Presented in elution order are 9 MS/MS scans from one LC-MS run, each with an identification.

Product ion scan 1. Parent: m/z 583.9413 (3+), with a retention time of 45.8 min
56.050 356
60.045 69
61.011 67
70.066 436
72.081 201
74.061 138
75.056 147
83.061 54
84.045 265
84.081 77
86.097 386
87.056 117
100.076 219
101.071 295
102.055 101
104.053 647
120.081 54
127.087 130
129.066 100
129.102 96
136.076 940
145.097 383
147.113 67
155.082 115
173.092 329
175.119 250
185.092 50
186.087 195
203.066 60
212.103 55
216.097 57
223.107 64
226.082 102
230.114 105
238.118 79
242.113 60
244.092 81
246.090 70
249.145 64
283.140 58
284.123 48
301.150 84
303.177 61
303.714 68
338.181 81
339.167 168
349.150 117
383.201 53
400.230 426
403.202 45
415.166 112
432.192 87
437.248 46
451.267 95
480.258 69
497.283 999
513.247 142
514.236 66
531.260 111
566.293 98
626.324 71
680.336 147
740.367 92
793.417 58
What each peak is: y1 = 175.119; y3 = 303.177; y4 = 400.230; y5 = 497.283; y5^2+ = 249.145; y6 = 626.324; y7 = 740.367; b2 = 230.114; b3 = 301.150; b4 = 432.192; b5 = 531.260; y4-NH3 = 383.201; y5-NH3 = 480.258; b2-H2O = 212.103; b3-H2O = 283.140; b3-NH3 = 284.123; b4-NH3 = 415.166; b5-H2O = 513.247; b5-NH3 = 514.236; a1 = 101.071; internal PG-CO = 127.087; internal GA = 129.066; internal TA-CO = 145.097; internal PG = 155.082; internal TA = 173.092; internal GQ = 186.087; internal NE-CO = 216.097; internal NE-H2O = 226.082; internal NE = 244.092; internal MN = 246.090; internal YGQ = 349.150; internal TAMV = 403.202; immonium P = 70.066; immonium V = 72.081; immonium T = 74.061; immonium E-H2O = 84.045; immonium N = 87.056; immonium E = 102.055; immonium M = 104.053; immonium Y = 136.076
Plausible peptides:
* QTAMVYGQMNEPPGAR (secure)
Error: +2.7 ppm
Source protein: ATP synthase subunit beta (atpD, A0A3F3H0Q5)
Residues: 205-220
Precursor neutral mass: 1748.802 Da

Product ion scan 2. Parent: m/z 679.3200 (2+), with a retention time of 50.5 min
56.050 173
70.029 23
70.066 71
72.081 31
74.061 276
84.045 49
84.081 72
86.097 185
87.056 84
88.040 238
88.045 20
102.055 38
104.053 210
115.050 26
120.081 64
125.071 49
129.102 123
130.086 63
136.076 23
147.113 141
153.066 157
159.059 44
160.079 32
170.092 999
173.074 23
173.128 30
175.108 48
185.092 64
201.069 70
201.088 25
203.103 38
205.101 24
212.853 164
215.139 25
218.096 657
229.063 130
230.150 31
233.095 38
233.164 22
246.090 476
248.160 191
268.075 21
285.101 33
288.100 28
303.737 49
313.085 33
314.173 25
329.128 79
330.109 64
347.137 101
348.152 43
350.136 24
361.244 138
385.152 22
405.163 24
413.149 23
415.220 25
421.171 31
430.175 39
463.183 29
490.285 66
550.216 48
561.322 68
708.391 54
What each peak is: y1 = 147.113; y2 = 248.160; y3 = 361.244; y4 = 490.285; y5 = 561.322; y6 = 708.391; b2 = 246.090; b3 = 347.137; y1-H2O = 129.102; y1-NH3 = 130.086; y2-H2O = 230.150; b2-NH3 = 229.063; b3-H2O = 329.128; b3-NH3 = 330.109; b4-H2O = 430.175; a1 = 87.056; a2 = 218.096; internal TT-CO = 175.108; internal TT-H2O = 185.092; internal AE = 201.088; internal TT = 203.103; internal MT-CO = 205.101; internal IT = 215.139; internal MT = 233.095; internal AEI = 314.173; internal FAE = 348.152; internal SDF = 350.136; internal TTSD = 405.163; internal AEIT = 415.220; internal SDFA = 421.171; internal DFAE = 463.183; immonium T = 74.061; immonium E-H2O = 84.045; immonium K-NH3 = 84.081; immonium L/I = 86.097; immonium D = 88.040; immonium E = 102.055; immonium M = 104.053; immonium F = 120.081
Plausible peptides:
* NMTTSDFAEITK (secure)
Error: +1.7 ppm
Source protein: Large ribosomal subunit protein uL2 (rplB, A0A3F3HFL8)
Residues: 15-26
Precursor neutral mass: 1356.625 Da

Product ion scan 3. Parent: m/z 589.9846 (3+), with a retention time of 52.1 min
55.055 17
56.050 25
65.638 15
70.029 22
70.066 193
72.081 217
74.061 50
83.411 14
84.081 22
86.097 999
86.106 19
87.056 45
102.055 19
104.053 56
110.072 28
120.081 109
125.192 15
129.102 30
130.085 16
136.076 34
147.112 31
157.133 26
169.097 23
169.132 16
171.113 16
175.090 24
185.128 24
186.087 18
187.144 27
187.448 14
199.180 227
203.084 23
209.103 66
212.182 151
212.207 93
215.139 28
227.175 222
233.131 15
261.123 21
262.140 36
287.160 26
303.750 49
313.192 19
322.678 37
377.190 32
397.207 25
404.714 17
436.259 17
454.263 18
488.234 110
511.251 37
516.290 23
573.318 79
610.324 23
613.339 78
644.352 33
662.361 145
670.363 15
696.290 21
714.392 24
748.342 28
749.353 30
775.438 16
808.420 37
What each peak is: y1 = 147.112; y1^2+ = 74.061; y3 = 397.207; y4 = 511.251; y5 = 610.324; y7 = 808.420; y7^2+ = 404.714; b2 = 209.103; b4 = 377.190; b7 = 662.361; b8 = 775.438; y1-H2O = 129.102; y1-NH3 = 130.085; b6-H2O = 573.318; b6-H2O^2+ = 287.160; b7-H2O = 644.352; b7-H2O^2+ = 322.678; internal AL-CO = 157.133; internal AP = 169.097; internal AL = 185.128; internal AN = 186.087; internal LT-CO = 187.144; internal LT = 215.139; internal PALTA = 454.263; immonium P = 70.066; immonium V = 72.081; immonium K-NH3 = 84.081; immonium L/I = 86.097; immonium N = 87.056; immonium H = 110.072; immonium Y = 136.076
Plausible peptides:
* HAPALTALANPTVNSYK (secure)
Error: +0.2 ppm
Source protein: Glutamine synthetase (FTRO_0021440, A0A3F3GY18)
Residues: 287-303
Precursor neutral mass: 1766.932 Da

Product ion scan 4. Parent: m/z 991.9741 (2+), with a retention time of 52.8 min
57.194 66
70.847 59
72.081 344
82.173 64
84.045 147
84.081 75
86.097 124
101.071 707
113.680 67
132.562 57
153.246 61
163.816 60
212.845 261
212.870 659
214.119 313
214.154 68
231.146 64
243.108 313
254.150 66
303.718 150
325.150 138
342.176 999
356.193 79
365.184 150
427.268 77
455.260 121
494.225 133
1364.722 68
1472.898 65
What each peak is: y3 = 365.184; y4 = 494.225; b2 = 214.119; b3 = 342.176; b4 = 455.260; b3-NH3 = 325.150; a4 = 427.268; internal NQ = 243.108; internal NQI = 356.193; immonium V = 72.081; immonium E-H2O = 84.045; immonium K-NH3 = 84.081; immonium L/I = 86.097; immonium Q = 101.071
Plausible peptides:
* VNQIGTLSETM(ox)DAIEM(ox)AK (probable)
Error: +0.0 ppm
Source protein: Enolase (eno, A0A3F3HFR4)
Residues: 342-359
Precursor neutral mass: 1981.934 Da

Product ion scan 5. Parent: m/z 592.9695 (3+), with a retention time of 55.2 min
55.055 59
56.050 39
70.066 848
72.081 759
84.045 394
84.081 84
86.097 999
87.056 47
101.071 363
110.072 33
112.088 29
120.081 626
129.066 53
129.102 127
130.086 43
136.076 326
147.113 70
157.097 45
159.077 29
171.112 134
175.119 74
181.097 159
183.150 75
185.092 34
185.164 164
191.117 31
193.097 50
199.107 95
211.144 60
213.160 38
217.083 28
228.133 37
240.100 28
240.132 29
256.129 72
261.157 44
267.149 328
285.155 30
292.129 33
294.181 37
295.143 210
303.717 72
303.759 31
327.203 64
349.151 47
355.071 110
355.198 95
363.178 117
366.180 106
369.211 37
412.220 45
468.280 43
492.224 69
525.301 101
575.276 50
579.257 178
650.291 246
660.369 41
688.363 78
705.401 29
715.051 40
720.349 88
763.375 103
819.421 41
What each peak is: y1 = 175.119; y3 = 363.178; y4 = 492.224; y5 = 579.257; y6 = 650.291; y7 = 763.375; b2 = 211.144; b4 = 369.211; b5 = 468.280; b6 = 525.301; b7 = 688.363; a2 = 183.150; a7 = 660.369; internal VG-CO = 129.102; internal VG = 157.097; internal SA = 159.077; internal AV = 171.112; internal PT-H2O = 181.097; internal PS = 185.092; internal PT = 199.107; internal SE = 217.083; internal AVG = 228.133; internal PSA = 256.129; internal YQ = 292.129; internal GYQ = 349.151; internal PSAV = 355.198; internal PSAVG = 412.220; immonium P = 70.066; immonium V = 72.081; immonium E-H2O = 84.045; immonium L/I = 86.097; immonium Q = 101.071; immonium R-NH3 = 112.088; immonium Y = 136.076
Plausible peptides:
* IPSAVGYQPTLASEMGR (secure)
Error: -0.5 ppm
Source protein: ATP synthase subunit beta (atpD, A0A3F3H0Q5)
Residues: 266-282
Precursor neutral mass: 1775.887 Da

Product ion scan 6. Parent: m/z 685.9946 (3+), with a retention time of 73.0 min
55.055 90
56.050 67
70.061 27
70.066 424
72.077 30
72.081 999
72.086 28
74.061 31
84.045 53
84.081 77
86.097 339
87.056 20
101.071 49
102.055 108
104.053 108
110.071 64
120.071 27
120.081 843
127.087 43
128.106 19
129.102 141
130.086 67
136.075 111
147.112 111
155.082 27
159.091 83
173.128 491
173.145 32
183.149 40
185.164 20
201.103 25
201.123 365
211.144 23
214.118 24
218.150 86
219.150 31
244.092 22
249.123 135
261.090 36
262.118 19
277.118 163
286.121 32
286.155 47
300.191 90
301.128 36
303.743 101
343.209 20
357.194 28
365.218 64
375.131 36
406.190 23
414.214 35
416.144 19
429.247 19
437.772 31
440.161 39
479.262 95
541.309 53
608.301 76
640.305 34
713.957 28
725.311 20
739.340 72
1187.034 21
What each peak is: y1 = 147.112; y1^2+ = 74.061; y2 = 218.150; y3 = 365.218; y4 = 479.262; y5 = 608.301; y6 = 739.340; b2 = 201.123; b3 = 300.191; y1-H2O = 129.102; y1-NH3 = 130.086; b6-NH3 = 640.305; a2 = 173.128; internal GP-CO = 127.087; internal GP = 155.082; internal EN = 244.092; internal FE-CO = 249.123; internal EM = 261.090; internal NF = 262.118; internal FE = 277.118; internal GPM = 286.121; internal VW = 286.155; internal WN = 301.128; internal MEN = 375.131; immonium P = 70.066; immonium V = 72.081; immonium E-H2O = 84.045; immonium K-NH3 = 84.081; immonium N = 87.056; immonium E = 102.055; immonium M = 104.053; immonium F = 120.081; immonium W = 159.091
Plausible peptides:
* TVVWNGPMGVFEMENFAK (probable)
Error: +1.2 ppm
Source protein: Phosphoglycerate kinase (pgk, A0A3F3H4C0)
Residues: 321-338
Precursor neutral mass: 2054.962 Da

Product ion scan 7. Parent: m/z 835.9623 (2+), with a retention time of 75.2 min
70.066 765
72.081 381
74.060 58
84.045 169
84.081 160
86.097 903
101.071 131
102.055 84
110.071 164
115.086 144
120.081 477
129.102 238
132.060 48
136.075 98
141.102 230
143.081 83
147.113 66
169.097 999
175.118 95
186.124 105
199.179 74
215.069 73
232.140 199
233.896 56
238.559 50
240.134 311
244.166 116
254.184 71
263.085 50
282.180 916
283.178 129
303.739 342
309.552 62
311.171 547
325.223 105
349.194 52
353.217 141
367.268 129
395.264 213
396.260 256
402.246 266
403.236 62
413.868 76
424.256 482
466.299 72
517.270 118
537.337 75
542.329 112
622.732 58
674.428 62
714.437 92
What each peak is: y1 = 175.118; y2 = 232.140; y4 = 402.246; y5 = 517.270; b2 = 143.081; b3 = 240.134; b4 = 311.171; b5 = 424.256; b6 = 537.337; a2 = 115.086; a4 = 283.178; a5 = 396.260; internal AP-CO = 141.102; internal AP = 169.097; internal PAI = 282.180; internal APAI = 353.217; internal PAII = 395.264; internal PAIIF = 542.329; immonium P = 70.066; immonium V = 72.081; immonium E-H2O = 84.045; immonium L/I = 86.097; immonium E = 102.055; immonium F = 120.081
Plausible peptides:
* AAPAIIFIDEIDAVGR (secure)
Error: +3.7 ppm
Source protein: ATP-dependent zinc metalloprotease FtsH (ftsH, A0ABN9YVI6)
Residues: 280-295
Precursor neutral mass: 1669.910 Da

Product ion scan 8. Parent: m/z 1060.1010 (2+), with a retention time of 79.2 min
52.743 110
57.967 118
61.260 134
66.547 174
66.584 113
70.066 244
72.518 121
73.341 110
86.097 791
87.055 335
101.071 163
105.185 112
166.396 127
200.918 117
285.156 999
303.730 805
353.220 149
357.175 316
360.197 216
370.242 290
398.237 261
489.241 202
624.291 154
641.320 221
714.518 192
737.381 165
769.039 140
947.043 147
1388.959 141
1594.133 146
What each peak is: y3 = 360.197; y4 = 489.241; b3 = 285.156; b4 = 398.237; b6 = 641.320; b6-NH3 = 624.291; b7-NH3 = 737.381; a4 = 370.242; internal IQD = 357.175; immonium P = 70.066; immonium L/I = 86.097; immonium N = 87.055; immonium Q = 101.071
Plausible peptides:
* IGNIQDILPVLQQVVEQGR (probable)
Error: +3.7 ppm
Source protein: Chaperonin GroEL (groEL, A0A3F3GZF0)
Residues: 225-243
Precursor neutral mass: 2118.187 Da

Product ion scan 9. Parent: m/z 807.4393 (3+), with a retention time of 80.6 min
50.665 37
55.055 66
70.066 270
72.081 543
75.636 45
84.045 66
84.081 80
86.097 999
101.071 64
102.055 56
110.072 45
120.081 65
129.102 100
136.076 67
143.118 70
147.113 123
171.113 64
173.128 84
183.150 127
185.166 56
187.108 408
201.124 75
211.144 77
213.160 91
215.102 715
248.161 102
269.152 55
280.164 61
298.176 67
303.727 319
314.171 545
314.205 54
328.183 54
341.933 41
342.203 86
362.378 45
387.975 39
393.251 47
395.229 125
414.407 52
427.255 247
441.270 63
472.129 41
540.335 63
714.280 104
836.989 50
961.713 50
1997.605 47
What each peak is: y1 = 147.113; y2 = 248.161; y3 = 395.229; b2 = 215.102; b3 = 314.171; b4 = 427.255; b5 = 540.335; y1-H2O = 129.102; a2 = 187.108; internal LG-CO = 143.118; internal LG = 171.113; internal VT-CO = 173.128; internal PL-CO = 183.150; internal VL-CO = 185.166; internal VT = 201.124; internal PL = 211.144; internal VL = 213.160; internal VTP-H2O = 280.164; internal VTP = 298.176; internal LSL = 314.205; internal LLD = 342.203; internal VLLD = 441.270; immonium P = 70.066; immonium V = 72.081; immonium E-H2O = 84.045; immonium K-NH3 = 84.081; immonium L/I = 86.097; immonium E = 102.055; immonium F = 120.081
Plausible peptides:
* DVVLLDVTPLSLGIETM(ox)GGVFTK (probable)
Error: +1.7 ppm
Source protein: Chaperone protein DnaK (dnaK, A0ABN9YJH5)
Residues: 359-381
Precursor neutral mass: 2419.296 Da

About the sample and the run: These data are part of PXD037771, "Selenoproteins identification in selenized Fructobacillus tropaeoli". Sample species: Fructobacillus tropaeoli. Recorded for this sample: strain: CRL 2034; material: cell-free extract; medium: MRSf; time: 24 h growth; extract: size-exclusion chromatography selenium peak fraction, trypsin digest. The enzyme used for digestion was trypsin. Instrument: Q Exactive HF, HCD.